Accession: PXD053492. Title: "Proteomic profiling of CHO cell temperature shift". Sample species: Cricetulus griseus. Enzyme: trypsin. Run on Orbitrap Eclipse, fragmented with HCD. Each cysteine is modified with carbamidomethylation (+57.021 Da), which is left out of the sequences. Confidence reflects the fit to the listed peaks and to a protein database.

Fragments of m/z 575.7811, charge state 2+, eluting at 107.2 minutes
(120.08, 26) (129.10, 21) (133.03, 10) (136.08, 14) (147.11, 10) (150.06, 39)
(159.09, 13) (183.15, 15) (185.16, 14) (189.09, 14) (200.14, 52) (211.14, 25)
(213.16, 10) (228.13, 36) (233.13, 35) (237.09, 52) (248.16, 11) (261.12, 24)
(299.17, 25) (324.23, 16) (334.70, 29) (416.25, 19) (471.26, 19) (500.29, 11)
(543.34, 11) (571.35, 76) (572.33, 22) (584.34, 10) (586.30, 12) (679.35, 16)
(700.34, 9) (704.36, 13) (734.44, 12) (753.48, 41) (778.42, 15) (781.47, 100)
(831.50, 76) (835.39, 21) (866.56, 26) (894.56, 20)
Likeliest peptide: NLAMGVNLTSM (confidence 99%)
Molecular formula: C47H83N13O16S2
Precursor error: -4.0 ppm
Intensity explained: 22%
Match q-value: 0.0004
Species: Cricetulus griseus
Peptide ends: one end was not made by the enzyme
Order taken from the database: N1-L2, M4-V6, L8-T9
Peaks accounted for: 150.06 is y1 | 237.09 is y2 | 228.13 is b2 | 299.17 is b3 | 586.30 is b6 | 700.34 is b7 | 200.14 is a2